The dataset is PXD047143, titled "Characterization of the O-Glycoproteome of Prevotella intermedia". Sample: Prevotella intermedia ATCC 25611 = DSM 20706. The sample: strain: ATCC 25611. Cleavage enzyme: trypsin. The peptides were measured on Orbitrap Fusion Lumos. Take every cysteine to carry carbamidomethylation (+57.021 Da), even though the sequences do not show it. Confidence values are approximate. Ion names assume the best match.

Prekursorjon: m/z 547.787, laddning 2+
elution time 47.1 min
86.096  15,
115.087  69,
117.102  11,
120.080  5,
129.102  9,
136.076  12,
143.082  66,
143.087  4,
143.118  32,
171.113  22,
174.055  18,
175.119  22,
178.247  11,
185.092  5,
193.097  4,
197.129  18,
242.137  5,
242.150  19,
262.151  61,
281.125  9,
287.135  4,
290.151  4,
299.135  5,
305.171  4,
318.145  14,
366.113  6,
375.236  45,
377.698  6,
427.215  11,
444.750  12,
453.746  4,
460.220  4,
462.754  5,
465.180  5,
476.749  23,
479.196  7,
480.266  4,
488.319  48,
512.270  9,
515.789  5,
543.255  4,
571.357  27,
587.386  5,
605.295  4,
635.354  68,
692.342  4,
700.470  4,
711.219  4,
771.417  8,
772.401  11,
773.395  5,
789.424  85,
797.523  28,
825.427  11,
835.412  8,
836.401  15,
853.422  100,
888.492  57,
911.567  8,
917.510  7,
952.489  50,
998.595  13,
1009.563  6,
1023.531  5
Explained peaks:
y1 +R	175.119
y2 +S	262.151
y3 +L	375.236
y4 +L	488.319
y5 +M[Oxidation]	635.354
y6 +W[Dioxidation]	853.422
y6^2	427.215
y7 +V	952.489
y7^2	476.749
y8 +A	1023.531
y8^2	512.270
b2 +AA	143.082
b3 +V	242.150
b4 +W[Dioxidation]	460.220
y5-64	571.357
y6-64	789.424
y6-18	835.412
y6-17	836.401
y7-64	888.492
y7-64^2	444.750
y8-64^2	480.266
b5-64	543.255
a2	115.087
precursor-64^2	515.789
int. AV-28	143.118
int. AV	171.113
int. VW[Dioxidation]-28	290.151
int. VW[Dioxidation]	318.145
int. W[Dioxidation]M[Oxidation]	366.113
int. VW[Dioxidation]M[Oxidation]	465.180
int. W[Dioxidation]M[Oxidation]L	479.196
imm L/I	86.096
First choice: AAVW[Dioxidation]M[Oxidation]LLSR (probable)
Mods: dioxidation on W4 and oxidation on M5; Calculated mass: 1093.5590 Da; Bond coverage: 8 of 8; Precursor neutral mass: 1093.559 Da; Order taken from the database: none